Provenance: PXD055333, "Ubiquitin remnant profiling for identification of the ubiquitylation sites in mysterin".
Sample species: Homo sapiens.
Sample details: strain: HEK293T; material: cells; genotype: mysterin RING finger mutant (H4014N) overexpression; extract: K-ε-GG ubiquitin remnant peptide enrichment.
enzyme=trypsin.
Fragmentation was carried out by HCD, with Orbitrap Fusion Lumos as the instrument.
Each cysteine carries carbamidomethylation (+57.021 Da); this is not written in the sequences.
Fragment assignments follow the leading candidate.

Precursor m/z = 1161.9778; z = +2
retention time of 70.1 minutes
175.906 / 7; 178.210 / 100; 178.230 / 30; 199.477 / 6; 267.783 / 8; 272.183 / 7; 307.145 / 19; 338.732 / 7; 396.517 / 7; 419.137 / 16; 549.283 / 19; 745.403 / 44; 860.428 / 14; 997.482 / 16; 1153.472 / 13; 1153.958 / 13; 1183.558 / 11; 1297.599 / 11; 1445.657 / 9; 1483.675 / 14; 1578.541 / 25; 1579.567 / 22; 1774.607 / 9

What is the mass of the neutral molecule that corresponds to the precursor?
It comes to 2321.941 Da, via (m/z − 1.00728) × 2.

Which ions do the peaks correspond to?
307.145 is y2+ +CK | 549.283 is y3+ +K(+114.04) | 745.403 is y5+ +PV | 860.428 is y6+ +D | 997.482 is y7+ +H | 1183.558 is y8+ +W | 1297.599 is y9+ +N | 1483.675 is y11+ +GE | 419.137 is b3+ +(-17.03)-QFC | 1578.541 is b12+ | 1153.472 is parent-NH3++

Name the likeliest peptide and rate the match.
(-17.03)-QFCFNCGENWHDPVK(+114.04)CK (99%)

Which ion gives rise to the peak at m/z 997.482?
The peak at m/z 997.482 is the ion y7+, which here means the last 7 residues (HDPVKCK), charge 1+.